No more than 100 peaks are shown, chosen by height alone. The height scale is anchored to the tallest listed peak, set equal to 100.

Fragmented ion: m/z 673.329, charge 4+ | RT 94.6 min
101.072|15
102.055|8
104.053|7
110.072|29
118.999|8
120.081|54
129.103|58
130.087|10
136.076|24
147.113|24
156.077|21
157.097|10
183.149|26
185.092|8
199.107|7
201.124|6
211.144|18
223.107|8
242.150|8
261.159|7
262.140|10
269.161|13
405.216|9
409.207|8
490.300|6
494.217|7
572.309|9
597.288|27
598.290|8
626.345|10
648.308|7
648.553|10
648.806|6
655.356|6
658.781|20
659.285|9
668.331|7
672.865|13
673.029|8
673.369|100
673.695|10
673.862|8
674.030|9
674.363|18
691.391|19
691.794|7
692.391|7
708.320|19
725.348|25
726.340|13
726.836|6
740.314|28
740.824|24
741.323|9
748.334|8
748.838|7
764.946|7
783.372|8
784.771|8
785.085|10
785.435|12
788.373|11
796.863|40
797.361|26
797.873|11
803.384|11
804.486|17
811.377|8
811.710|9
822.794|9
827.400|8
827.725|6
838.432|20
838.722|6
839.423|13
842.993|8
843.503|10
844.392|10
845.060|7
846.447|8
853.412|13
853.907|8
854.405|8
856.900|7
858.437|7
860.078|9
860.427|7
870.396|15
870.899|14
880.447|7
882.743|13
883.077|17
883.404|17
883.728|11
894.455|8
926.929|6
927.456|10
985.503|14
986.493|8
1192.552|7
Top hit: IPPDCTTELNHHAYLFLQSTFDK [0.90]
Mods: none
Matched intensity: 39%
Bond coverage: 9 of 22
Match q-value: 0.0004
Neutral mass: 2689.287 Da
Assigned peaks:
101.07,Q immonium
102.06,E immonium
110.07,H immonium
120.08,F immonium
129.10,y1-H2O
130.09,y1-NH3
136.08,Y immonium
147.11,y1
183.15,a2
211.14,b2
262.14,y2
405.22,b4-H2O
409.21,y3
597.29,y5
598.29,y5 13C
708.32,y6-NH3
725.35,y6
796.86,b14 2+
797.36,b14 2+ 13C
827.40,y21 3+
838.43,y7
844.39,b15-H2O 2+
853.41,b15 2+
853.91,b15 2+ 13C
854.41,b15 2+ 13C2
926.93,b16 2+
985.50,y8

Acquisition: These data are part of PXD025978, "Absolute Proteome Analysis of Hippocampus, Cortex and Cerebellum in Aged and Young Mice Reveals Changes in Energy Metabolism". The sample was sourced from Mus musculus. Experimental condition: strain: C57BL/10J; extract: SDS lysate, MED FASP LysC and trypsin digest. The peptides come from proteins digested with trypsin. The instrument in this experiment was Q Exactive HF; ions were fragmented by HCD.